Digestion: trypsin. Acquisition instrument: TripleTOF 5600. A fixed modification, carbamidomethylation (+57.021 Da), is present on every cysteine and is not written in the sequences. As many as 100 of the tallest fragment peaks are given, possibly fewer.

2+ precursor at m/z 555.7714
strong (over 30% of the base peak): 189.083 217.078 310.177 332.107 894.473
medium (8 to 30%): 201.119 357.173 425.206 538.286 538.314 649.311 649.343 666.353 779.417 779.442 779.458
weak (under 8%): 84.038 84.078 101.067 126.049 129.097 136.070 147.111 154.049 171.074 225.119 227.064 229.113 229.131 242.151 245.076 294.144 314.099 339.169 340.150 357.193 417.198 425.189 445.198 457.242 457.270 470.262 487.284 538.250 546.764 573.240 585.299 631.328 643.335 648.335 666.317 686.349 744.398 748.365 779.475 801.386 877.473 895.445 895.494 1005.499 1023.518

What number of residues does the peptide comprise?
A total of 9 residues.

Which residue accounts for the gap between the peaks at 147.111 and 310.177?
Between the peaks lies a gap of 163.066, matching tyrosine (Y), for which the residue mass is 163.063.

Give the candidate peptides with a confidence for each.
#1 SEDIQLDYK	near certain

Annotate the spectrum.
894.473 [y(7)], 217.078 [b(2)], 332.107 [b(3)], 310.177 [y(2)], 189.083 [a(2)], 666.353 [y(5)], 425.206 [y(3)], 538.286 [y(4)], 779.442 [y(6)], 649.311 [y(5)-NH3], 147.111 [y(1)], 417.198 [a(4)], 245.076 [int. ED], 445.198 [b(4)], 242.151 [int. IQ], 1023.518 [y(8)], 648.335 [y(5)-H2O], 314.099 [b(3)-H2O], 470.262 [int. DIQL], 1005.499 [y(8)-H2O], 686.349 [b(6)], 546.764 [precursor-H2O++], 573.240 [b(5)]